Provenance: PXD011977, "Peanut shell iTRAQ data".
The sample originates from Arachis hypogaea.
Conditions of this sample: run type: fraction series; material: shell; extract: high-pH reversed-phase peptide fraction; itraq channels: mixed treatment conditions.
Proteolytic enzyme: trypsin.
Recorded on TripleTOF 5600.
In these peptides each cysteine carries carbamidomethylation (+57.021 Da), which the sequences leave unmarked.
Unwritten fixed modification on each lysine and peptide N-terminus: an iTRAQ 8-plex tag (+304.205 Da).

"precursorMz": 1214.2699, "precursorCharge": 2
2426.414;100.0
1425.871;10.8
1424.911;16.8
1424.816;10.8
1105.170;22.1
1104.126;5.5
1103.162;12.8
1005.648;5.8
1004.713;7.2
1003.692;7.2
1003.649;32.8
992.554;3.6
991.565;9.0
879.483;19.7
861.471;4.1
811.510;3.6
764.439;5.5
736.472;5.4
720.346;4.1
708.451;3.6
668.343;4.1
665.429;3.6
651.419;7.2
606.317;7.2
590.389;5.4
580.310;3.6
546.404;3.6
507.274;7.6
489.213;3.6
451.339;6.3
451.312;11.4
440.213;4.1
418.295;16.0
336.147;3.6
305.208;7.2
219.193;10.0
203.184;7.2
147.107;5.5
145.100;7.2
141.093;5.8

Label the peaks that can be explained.
- y1, 451.312
- y4, 708.451
- y7, 1003.649
- b1, 418.295
- b3, 590.389
- b5, 764.439
- b6, 879.483
- b7, 992.554
- b6-H2O, 861.471

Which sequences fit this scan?
ITASSDLKPVVGSIK (prob. 99%)

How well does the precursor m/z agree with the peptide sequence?
The computed m/z is 1214.2511; the error is therefore +15.5 ppm.

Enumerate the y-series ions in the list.
y1, y4 and y7.

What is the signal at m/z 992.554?
The ion b7 accounts for m/z 992.554: the first 7 residues (ITASSDL), charge 1+.